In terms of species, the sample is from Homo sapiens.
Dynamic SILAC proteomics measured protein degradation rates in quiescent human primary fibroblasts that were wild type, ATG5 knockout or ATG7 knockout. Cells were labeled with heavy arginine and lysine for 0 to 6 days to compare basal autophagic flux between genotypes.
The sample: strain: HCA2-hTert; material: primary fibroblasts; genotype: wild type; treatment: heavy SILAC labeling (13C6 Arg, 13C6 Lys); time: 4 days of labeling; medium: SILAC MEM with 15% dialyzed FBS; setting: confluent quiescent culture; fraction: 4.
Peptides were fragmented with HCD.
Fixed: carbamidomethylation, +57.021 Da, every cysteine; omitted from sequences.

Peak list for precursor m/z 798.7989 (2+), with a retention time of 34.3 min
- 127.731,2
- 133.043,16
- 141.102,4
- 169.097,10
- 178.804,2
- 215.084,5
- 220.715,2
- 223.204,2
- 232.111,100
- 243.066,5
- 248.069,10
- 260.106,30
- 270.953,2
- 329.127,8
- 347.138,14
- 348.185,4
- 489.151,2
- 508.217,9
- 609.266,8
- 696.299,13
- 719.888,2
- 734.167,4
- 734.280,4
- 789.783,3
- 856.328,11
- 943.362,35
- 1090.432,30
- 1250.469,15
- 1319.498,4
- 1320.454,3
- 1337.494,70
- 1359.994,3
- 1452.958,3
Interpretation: CVSCFSCSTCNSK - 0.99
PTMs: only the fixed ones
Calculated monoisotopic mass: 1595.5837 Da
Bonds covered: 9 of 12
From protein: LIM and senescent cell antigen-like-containing domain protein 2 (LIMS2, Q7Z4I7)
Position in protein: 277-289
Species: Homo sapiens
Neutral mass: 1595.583 Da
Order not fixed by the main ion series: C1-V2, N11-K13
Fragment assignments:
  348.185 y3
  508.217 y4
  609.266 y5
  696.299 y6
  856.328 y7
  943.362 y8
  1090.432 y9
  1250.469 y10
  1337.494 y11
  260.106 b2
  347.138 b3
  1320.454 y11-NH3
  329.127 b3-H2O
  489.151 b4-H2O
  133.043 a1
  232.111 a2
  789.783 p-H2O^2+
  248.069 internal SC